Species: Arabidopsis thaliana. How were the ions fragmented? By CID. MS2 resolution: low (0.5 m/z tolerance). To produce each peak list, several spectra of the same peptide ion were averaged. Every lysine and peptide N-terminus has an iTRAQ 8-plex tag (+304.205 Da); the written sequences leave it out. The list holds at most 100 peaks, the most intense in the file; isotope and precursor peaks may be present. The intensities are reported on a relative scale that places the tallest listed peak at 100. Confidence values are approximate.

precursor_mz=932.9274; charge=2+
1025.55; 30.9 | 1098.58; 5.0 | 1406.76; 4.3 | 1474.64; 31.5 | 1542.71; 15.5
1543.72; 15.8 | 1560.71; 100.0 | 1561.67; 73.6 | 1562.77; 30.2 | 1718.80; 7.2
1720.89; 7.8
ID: SGGGGGYSGGGGSYGGGGGR
Confidence: low
Assigned peaks:
| m/z | ion |
|---|---|
| 1025.55 | y13 |
| 1098.58 | b11 |